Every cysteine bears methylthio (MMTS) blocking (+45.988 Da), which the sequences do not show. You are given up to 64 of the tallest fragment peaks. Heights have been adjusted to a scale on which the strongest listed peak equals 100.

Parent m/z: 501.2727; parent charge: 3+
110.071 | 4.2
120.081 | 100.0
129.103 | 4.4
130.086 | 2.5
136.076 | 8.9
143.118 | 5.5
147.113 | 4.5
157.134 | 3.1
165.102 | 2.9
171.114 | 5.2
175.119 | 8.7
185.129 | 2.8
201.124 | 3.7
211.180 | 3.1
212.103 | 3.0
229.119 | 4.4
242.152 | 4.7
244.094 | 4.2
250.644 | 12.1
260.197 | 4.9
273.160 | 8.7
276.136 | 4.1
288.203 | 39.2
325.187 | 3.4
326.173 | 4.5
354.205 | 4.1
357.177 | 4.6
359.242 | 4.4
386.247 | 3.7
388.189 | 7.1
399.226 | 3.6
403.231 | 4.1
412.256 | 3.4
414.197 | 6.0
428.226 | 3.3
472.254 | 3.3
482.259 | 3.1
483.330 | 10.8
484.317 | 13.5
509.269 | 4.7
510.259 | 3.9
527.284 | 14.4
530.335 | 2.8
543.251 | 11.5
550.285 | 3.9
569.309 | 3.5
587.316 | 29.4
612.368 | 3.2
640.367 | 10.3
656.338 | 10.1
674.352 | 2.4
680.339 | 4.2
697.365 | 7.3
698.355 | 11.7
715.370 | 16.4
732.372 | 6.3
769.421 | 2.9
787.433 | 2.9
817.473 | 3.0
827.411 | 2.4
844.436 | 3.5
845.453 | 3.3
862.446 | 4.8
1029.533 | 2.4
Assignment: LGLQDLFQSPDLR
Estimated probability: 0.99
Runners-up: n/a
Precursor mass error: +1.7 ppm | Bonds covered: 10 of 12 | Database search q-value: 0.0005 | Source protein: Serpin family F member 2 (Serpinf2, A0A8I6AQI7) | Position in protein: 424-436 | Observed mass: 1500.796 Da | Order not shown by the fragments: L1-G2, L3-Q4
Matched peaks:
110.071 | 4.2 = ?
120.081 | 100.0 = immonium F
129.103 | 4.4 = ?
130.086 | 2.5 = ?
136.076 | 8.9 = ?
143.118 | 5.5 = a2
147.113 | 4.5 = ?
157.134 | 3.1 = ?
165.102 | 2.9 = ?
171.114 | 5.2 = b2
175.119 | 8.7 = y1
185.129 | 2.8 = ?
201.124 | 3.7 = internal DL-CO
211.180 | 3.1 = ?
212.103 | 3.0 = ?
229.119 | 4.4 = internal DL
242.152 | 4.7 = internal LQ
244.094 | 4.2 = internal QD
250.644 | 12.1 = y4++
260.197 | 4.9 = ?
273.160 | 8.7 = ?
276.136 | 4.1 = internal FQ
288.203 | 39.2 = y2
325.187 | 3.4 = ?
326.173 | 4.5 = internal PDL
354.205 | 4.1 = ?
357.177 | 4.6 = internal LQD
359.242 | 4.4 = ?
386.247 | 3.7 = ?
388.189 | 7.1 = ?
399.226 | 3.6 = ?
403.231 | 4.1 = y3
412.256 | 3.4 = b4
414.197 | 6.0 = internal GLQD
428.226 | 3.3 = ?
472.254 | 3.3 = ?
482.259 | 3.1 = ?
483.330 | 10.8 = ?
484.317 | 13.5 = ?
509.269 | 4.7 = b5-H2O
510.259 | 3.9 = b5-NH3
527.284 | 14.4 = b5
530.335 | 2.8 = ?
543.251 | 11.5 = ?
550.285 | 3.9 = ?
569.309 | 3.5 = y5-H2O
587.316 | 29.4 = y5
612.368 | 3.2 = a6
640.367 | 10.3 = b6
656.338 | 10.1 = ?
674.352 | 2.4 = ?
680.339 | 4.2 = ?
697.365 | 7.3 = y6-H2O
698.355 | 11.7 = y6-NH3
715.370 | 16.4 = y6
732.372 | 6.3 = ?
769.421 | 2.9 = b7-H2O
787.433 | 2.9 = b7
817.473 | 3.0 = ?
827.411 | 2.4 = ?
844.436 | 3.5 = y7-H2O
845.453 | 3.3 = ?
862.446 | 4.8 = y7
1029.533 | 2.4 = ?

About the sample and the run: The specimen is from Rattus norvegicus. Sample conditions: strain: BXH6 recombinant inbred; material: liver; genotype: wild type. Peptides were generated by digestion with trypsin. Fragmentation by HCD; spectra measured on Orbitrap Exploris 480.